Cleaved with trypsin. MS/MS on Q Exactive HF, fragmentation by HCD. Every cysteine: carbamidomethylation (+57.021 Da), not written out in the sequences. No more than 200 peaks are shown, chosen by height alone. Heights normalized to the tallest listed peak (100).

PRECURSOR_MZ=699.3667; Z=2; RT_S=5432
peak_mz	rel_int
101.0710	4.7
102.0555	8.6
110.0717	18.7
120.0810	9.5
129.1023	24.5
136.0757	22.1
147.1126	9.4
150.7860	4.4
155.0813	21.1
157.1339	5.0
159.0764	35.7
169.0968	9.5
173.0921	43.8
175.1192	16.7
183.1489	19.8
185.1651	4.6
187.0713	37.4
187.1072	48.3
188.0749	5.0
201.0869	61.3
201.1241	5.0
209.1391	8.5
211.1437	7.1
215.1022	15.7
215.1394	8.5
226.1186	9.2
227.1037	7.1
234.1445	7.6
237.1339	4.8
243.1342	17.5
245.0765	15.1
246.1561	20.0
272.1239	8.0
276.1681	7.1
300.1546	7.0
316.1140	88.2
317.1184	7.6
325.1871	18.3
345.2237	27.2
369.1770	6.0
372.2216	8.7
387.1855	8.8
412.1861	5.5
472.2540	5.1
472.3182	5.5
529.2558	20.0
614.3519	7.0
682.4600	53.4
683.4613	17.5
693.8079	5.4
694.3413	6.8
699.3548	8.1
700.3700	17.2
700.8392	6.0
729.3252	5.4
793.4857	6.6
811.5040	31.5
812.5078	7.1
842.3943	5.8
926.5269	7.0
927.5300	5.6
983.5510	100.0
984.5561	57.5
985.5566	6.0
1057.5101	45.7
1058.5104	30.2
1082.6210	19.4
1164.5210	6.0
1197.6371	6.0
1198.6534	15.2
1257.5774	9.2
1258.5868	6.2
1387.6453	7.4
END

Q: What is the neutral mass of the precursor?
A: 1396.719 Da, from (m/z − 1.00728) × 2.

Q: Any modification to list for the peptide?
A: No.

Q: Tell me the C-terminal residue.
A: R, that is, arginine.

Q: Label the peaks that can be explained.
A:
175.1192  y(1)+ +R
246.1561  y(2)+ +A
682.4600  y(6)+
811.5040  y(7)+ +E
926.5269  y(8)+ +D
983.5510  y(9)+ +G
1082.6210  y(10)+ +V
1197.6371  y(11)+ +D
201.0869  b(2)+ +AE
316.1140  b(3)+ +D
793.4857  y(7)-H2O+
173.0921  a(2)+
183.1489  int. PL-CO
187.1072  int. DV-CO
211.1437  int. PL
215.1022  int. DV
227.1037  int. EP
245.0765  int. ED
272.1239  int. DVG
102.0555  immonium E
317.1184  b(3)+ 13C
683.4613  y(6)+ 13C
812.5078  y(7)+ 13C
927.5300  y(8)+ 13C
984.5561  y(9)+ 13C
985.5566  y(9)+ 13C2

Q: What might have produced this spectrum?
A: AEDVGDEPLLIAR (prob. 99%)
Further peaks fit a co-eluting peptide: DALDGPAAEAEPEHSFDGLR (3+), giving b(2)+ 187.0713, b(3)+ 300.1546, y(3)+ 345.2237, y(9)+ 1057.5101, y(11)+ 1257.5774